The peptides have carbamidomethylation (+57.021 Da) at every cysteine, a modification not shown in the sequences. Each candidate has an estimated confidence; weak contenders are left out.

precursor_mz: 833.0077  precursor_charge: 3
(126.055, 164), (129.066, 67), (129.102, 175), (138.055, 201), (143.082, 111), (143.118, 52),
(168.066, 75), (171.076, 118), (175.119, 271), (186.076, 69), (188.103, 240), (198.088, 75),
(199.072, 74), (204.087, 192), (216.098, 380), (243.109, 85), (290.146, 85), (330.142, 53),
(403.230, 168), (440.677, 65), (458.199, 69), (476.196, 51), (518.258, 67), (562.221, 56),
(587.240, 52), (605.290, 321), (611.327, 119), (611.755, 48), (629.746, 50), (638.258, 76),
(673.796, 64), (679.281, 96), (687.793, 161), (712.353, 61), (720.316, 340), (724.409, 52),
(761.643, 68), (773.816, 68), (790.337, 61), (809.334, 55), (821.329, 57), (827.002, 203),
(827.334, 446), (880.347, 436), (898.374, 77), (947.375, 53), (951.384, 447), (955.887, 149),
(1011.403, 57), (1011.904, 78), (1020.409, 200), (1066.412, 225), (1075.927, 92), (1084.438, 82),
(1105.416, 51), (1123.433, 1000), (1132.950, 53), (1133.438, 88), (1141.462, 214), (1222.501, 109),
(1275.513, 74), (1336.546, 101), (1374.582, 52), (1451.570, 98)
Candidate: NTNQEDTDKDNVGDACDSDIDR (near certain)
Elemental formula: C94H149N31O47S; Precursor mass error: +2.8 ppm; Intensity explained: 81%; Cleavages seen: 19 of 21; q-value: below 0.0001; Taxon: Bombyx mori; Observed mass: 2496.001 Da; Residues whose order the peaks leave open: N1-T2, T7-D8
Ion assignments: 175.119 y_1, 188.103 a_2, 198.088 b_2-H2O, 199.072 b_2-NH3, 216.098 b_2, 243.109 internal-NQ, 290.146 y_2, 330.142 b_3, 403.230 y_3, 440.677 y_7++, 458.199 b_4, 476.196 y_8++, 518.258 y_4, 562.221 y_10++, 587.240 b_5, 605.290 y_5, 611.755 y_11++, 629.746 b_11-NH3++, 638.258 b_11++, 679.281 b_12-NH3++, 687.793 b_12++, 720.316 y_6, 773.816 b_14++, 790.337 y_14++, 809.334 b_15++, 827.002 prec-H2O+++, 827.334 prec-NH3+++, 880.347 y_7, 898.374 y_16++, 947.375 y_17-NH3++, 951.384 y_8, 955.887 y_17++, 1011.403 y_18-H2O++, 1011.904 y_18-NH3++, 1020.409 y_18++, 1066.412 y_9, 1075.927 y_19-NH3++, 1084.438 y_19++, 1105.416 y_10-H2O, 1123.433 y_10, 1132.950 y_20-NH3++, 1141.462 y_20++, 1222.501 y_11, 1275.513 b_11, 1336.546 y_12, 1374.582 b_12, 1451.570 y_13

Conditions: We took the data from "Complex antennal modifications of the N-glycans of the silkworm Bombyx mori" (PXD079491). Material from Bombyx mori was analysed. Recorded for this sample: extract: HILIC glycopeptide enrichment, trypsin in-solution digest. Protease for the digest: trypsin. The measurements used Q Exactive HF as the mass spectrometer and HCD for fragmentation.